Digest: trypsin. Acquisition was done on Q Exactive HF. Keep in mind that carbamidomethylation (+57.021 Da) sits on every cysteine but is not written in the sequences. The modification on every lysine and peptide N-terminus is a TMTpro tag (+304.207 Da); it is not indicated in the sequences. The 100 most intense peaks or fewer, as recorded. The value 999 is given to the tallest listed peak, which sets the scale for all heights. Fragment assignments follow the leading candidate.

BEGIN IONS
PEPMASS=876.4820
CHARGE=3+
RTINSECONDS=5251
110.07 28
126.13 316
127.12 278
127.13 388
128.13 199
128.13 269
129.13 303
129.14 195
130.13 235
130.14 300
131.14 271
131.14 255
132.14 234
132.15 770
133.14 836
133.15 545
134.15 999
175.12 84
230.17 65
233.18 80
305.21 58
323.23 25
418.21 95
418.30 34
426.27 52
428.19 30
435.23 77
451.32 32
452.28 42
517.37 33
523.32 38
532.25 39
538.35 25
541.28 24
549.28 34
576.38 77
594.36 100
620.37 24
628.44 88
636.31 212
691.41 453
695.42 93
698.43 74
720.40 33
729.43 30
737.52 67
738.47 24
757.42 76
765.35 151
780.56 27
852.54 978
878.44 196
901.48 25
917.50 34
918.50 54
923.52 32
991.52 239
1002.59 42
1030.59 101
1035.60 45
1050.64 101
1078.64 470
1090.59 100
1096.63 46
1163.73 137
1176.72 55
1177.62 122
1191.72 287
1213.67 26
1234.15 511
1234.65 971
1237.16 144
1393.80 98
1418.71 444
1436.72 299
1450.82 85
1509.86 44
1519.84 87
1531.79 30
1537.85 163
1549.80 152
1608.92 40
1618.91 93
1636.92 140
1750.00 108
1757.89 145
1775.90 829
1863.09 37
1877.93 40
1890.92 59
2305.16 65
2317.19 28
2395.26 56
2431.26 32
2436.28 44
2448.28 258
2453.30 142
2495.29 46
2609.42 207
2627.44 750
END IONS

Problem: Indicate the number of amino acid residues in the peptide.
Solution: 17 residues.

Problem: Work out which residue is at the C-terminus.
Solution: R, that is, arginine.

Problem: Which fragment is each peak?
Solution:
175.12 → y1 +R
435.23 → y3 +PY
549.28 → y4 +N
636.31 → y5 +S
765.35 → y6 +E
878.44 → y7 +L
991.52 → y8 +L
1090.59 → y9 +V
1177.62 → y10 +S
1234.65 → y11 +G
1436.72 → y12 +W(ox)
1549.80 → y13 +L
1775.90 → y15 +PE
1890.92 → y16 +D
737.52 → b1 +K
852.54 → b2 +D
1078.64 → b4 +PE
1191.72 → b5 +L
1393.80 → b6 +W(ox)
1450.82 → b7 +G
1537.85 → b8 +S
1636.92 → b9 +V
1750.00 → b10 +L
1863.09 → b11 +L
418.21 → y3-NH3
532.25 → y4-NH3
1418.71 → y12-H2O
1531.79 → y13-H2O
1757.89 → y15-H2O
1519.84 → b8-H2O
1618.91 → b9-H2O
2436.28 → b16-NH3
1050.64 → a4
1163.73 → a5
1509.86 → a8
1608.92 → a9
2627.44 → precursor
305.21 → whole tag
126.13 → reporter
127.12 → reporter
127.13 → reporter
128.13 → reporter
128.13 → reporter
129.13 → reporter
129.14 → reporter
130.13 → reporter
130.14 → reporter
131.14 → reporter
131.14 → reporter
132.14 → reporter
132.15 → reporter
133.14 → reporter
133.15 → reporter
134.15 → reporter

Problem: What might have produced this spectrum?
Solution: KDPELW(ox)GSVLLESNPYR
Reliability: strong
Runners-up: n/a